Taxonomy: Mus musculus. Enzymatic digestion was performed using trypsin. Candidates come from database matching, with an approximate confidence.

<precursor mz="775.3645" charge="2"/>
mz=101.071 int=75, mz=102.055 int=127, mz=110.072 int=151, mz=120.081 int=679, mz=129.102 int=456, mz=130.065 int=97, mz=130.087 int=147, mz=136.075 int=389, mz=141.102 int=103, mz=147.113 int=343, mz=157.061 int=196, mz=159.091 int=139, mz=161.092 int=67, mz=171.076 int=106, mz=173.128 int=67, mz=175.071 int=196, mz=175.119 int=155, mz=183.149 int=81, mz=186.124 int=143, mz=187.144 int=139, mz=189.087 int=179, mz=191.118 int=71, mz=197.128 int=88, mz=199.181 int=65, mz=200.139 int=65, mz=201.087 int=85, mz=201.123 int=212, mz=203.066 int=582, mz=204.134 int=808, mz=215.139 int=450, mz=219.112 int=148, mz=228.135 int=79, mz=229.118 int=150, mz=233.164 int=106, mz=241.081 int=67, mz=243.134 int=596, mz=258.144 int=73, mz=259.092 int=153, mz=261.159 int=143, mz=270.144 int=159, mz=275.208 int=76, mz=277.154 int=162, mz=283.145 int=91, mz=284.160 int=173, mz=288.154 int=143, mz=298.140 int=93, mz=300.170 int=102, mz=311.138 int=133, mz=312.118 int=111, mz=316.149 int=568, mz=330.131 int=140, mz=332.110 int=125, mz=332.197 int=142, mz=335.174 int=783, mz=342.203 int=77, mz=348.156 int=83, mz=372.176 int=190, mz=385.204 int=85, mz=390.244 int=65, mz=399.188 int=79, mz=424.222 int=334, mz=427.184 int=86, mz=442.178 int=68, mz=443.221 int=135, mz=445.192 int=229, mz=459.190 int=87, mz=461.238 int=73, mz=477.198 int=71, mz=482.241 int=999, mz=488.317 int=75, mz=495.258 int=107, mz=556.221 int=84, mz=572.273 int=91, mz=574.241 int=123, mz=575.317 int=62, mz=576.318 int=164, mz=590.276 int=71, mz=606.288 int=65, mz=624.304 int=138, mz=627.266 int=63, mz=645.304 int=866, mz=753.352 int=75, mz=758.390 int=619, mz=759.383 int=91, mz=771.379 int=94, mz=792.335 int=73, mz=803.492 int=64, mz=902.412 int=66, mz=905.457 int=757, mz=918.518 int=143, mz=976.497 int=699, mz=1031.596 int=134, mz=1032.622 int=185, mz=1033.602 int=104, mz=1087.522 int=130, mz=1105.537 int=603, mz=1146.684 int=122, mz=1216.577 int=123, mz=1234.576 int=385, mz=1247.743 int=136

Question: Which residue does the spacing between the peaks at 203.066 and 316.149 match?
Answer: The peaks are 113.083 apart, matching leucine or isoleucine (L/I) with residue mass 113.084.

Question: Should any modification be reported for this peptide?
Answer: Nope.

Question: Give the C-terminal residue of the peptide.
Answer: K (lysine).

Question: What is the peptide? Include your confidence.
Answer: SDLEEAFLYFMGK [firm]

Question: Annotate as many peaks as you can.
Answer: Imm-E 102.055 | Imm-F 120.081 | y_1-H2O 129.102 | y_1-NH3 130.087 | Imm-Y 136.075 | y_1 147.113 | a_2 175.071 | y_2-H2O 186.124 | int(AF-CO) 191.118 | int(EA) 201.087 | int(DL-CO) 201.123 | b_2 203.066 | y_2 204.134 | int(LE-CO) 215.139 | int(AF) 219.112 | int(DL) 229.118 | int(FL-CO) 233.164 | int(EE-H2O) 241.081 | int(LE) 243.134 | int(EE) 259.092 | int(FL) 261.159 | int(LY) 277.154 | int(YF-CO) 283.145 | a_3 288.154 | b_3-H2O 298.140 | int(YF) 311.138 | int(EEA-H2O) 312.118 | b_3 316.149 | int(EEA) 330.131 | int(AFL) 332.197 | y_3 335.174 | int(EAF) 348.156 | int(LEE) 372.176 | int(FLY) 424.222 | b_4-H2O 427.184 | int(YFM) 442.178 | b_4 445.192 | int(EAFL) 461.238 | int(EEAF) 477.198 | y_4 482.241 | int(AFLY) 495.258 | b_5-H2O 556.221 | b_5 574.241 | b_6-H2O 627.266 | y_5 645.304 | y_6 758.390 | b_7 792.335 | y_7 905.457 | y_8 976.497 | y_9-H2O 1087.522 | y_9 1105.537 | y_10-H2O 1216.577 | y_10 1234.576

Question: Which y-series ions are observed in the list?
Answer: y1, y2, y3, y4, y5, y6, y7, y8, y9 and y10.

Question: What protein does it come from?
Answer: ADP-dependent glucokinase (Adpgk, Q8VDL4), residues 113 to 125.

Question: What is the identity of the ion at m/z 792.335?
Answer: m/z: 792.335 | Ion: b_7 | Description: the first 7 residues (SDLEEAF), charge 1+

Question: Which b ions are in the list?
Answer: b2, b3, b4, b5 and b7.